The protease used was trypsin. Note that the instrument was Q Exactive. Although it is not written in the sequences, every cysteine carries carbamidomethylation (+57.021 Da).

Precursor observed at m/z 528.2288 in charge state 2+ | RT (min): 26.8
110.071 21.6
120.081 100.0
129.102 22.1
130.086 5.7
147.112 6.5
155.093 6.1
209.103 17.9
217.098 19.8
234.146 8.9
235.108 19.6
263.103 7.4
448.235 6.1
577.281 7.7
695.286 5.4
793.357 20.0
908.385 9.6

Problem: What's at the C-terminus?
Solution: Lysine [K].

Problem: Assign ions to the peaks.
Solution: 120.081 is imm(F); 129.102 is y1-H2O; 130.086 is y1-NH3; 147.112 is y1; 234.146 is y2; 235.108 is a2; 263.103 is b2; 448.235 is y4; 577.281 is y5; 793.357 is y7; 908.385 is y8

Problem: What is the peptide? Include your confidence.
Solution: FDSEEDVSK
Conf.: very high, 99%
Alternative assignments: none found

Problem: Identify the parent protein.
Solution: Probable 6-phosphogluconolactonase (LOC101263711, A0A3Q7GW64), residues 13 to 21.

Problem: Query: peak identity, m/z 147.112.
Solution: m/z 147.112, ion y1, the last residue (K), charge 1+.

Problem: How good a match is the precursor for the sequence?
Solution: Since the calculated m/z is 528.2300, the error works out to -2.3 ppm.